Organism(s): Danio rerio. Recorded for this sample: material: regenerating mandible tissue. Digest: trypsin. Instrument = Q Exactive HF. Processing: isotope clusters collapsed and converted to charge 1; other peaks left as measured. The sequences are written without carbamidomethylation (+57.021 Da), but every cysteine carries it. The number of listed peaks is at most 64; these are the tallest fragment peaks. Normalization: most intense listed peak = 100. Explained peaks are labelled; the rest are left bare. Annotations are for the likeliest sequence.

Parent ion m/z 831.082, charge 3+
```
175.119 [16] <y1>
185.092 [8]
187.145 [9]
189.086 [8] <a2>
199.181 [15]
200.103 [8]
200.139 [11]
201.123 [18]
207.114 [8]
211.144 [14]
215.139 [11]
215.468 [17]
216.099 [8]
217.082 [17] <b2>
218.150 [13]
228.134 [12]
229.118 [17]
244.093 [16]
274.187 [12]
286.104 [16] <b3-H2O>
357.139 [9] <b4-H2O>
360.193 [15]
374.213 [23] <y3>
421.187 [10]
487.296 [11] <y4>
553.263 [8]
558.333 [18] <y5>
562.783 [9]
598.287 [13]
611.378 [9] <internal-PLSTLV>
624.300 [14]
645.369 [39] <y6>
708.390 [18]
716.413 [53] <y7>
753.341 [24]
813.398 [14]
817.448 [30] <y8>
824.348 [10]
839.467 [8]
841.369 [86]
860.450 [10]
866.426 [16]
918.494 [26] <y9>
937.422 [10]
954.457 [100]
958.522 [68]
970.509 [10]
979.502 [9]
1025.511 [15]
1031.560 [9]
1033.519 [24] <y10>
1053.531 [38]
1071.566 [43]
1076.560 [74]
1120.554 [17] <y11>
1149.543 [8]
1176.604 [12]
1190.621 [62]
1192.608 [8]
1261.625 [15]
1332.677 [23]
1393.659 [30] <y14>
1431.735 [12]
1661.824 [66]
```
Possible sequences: {"TDSAPLSTLVLGDTSDTTASALAQR": "90%"}
Modifications: none; Chemical formula: C103H175N29O42; Calculated monoisotopic mass: 2490.2449 Da; Backbone bonds with an ion: 12 of 24; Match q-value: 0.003; Taxon: Danio rerio